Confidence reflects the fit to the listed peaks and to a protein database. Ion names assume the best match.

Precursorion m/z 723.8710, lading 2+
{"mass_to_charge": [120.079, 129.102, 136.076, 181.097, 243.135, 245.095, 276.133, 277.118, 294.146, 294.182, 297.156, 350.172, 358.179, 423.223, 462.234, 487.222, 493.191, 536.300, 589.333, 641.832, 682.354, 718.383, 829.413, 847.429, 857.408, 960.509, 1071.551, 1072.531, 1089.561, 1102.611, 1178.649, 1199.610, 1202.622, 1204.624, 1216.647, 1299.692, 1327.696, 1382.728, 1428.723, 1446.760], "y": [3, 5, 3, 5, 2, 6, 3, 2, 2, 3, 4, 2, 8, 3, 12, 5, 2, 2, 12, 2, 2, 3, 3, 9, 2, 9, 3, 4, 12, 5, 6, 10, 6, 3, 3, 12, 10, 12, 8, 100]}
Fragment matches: 294.146 [y2]; 462.234 [y4]; 718.383 [y6]; 847.429 [y7]; 960.509 [y8]; 1089.561 [y9]; 1299.692 [y11]; 245.095 [b2]; 358.179 [b3]; 487.222 [b4]; 857.408 [b7]; 276.133 [y2-H2O]; 277.118 [y2-NH3]; 829.413 [y7-H2O]; 1071.551 [y9-H2O]; 1072.531 [y9-NH3]; 641.832 [y11-NH3 2+]; 181.097 [b2-CH4SO]; 294.182 [b3-CH4SO]; 423.223 [b4-CH4SO]; 297.156 [internal-PAQ]; 120.079 [imm. F]
Putative peptide: M(ox)PIEIEQKPAQF
Probability: 99%
Also possible: -
Share of listed intensity explained: 36%
Bonds covered: 9 of 11
From protein: RNA polymerase II-associated protein 3 (RPAP3, Q9H6T3)
Residues: 526-537
Taxon: Homo sapiens
Measured neutral mass: 1445.727 Da

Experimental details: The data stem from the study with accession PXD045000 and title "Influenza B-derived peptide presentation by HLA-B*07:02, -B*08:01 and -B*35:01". The sample analysed here came from Homo sapiens. The samples were not digested with a protease. The experiment used Q Exactive as its mass spectrometer.